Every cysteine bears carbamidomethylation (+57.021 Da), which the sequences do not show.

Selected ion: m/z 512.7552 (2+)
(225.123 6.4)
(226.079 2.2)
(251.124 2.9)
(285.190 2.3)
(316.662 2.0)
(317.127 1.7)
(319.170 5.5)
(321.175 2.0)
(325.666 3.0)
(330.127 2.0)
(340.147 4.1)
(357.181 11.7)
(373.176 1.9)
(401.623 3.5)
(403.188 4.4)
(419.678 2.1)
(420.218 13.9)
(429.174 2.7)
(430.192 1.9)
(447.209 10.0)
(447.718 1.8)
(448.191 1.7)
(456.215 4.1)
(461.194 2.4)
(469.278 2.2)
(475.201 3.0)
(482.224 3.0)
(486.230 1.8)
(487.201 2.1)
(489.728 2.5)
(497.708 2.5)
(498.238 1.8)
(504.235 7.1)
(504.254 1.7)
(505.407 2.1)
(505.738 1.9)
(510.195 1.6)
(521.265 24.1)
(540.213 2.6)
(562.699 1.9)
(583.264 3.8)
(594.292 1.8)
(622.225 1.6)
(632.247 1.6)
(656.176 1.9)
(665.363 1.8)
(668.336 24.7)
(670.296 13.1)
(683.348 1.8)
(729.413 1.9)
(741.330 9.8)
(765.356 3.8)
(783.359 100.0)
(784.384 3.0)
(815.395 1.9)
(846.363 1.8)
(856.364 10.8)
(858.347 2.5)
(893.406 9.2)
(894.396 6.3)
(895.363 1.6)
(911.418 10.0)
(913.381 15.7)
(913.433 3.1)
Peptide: LQDFTTGSR (near certain)
Mods: none
Calculated monoisotopic mass: 1023.4985 Da
Error: -2.6 ppm
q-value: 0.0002
Protein: Myo-inositol catabolism protein IolD (iolD, A0A0H3C735)
Organism: Caulobacter vibrioides
Matched peaks:
783.359,y7
668.336,y6
521.265,y5
420.218,y4
357.181,b3
447.209,y8-H2O++
911.418,y8
893.406,y8-H2O
504.235,prec-NH3++
225.123,b2-NH3
894.396,y8-NH3
319.170,y3
403.188,y4-NH3
340.147,b3-NH3
456.215,y8++
765.356,y7-H2O
325.666,y6-H2O++
486.230,b4-H2O

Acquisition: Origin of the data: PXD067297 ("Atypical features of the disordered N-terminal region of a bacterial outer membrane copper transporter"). The sample derives from Caulobacter vibrioides NA1000. Recorded for this sample: strain: NA1000; medium: PYE. Peptides were produced with trypsin as the protease. Spectra from timsTOF Pro.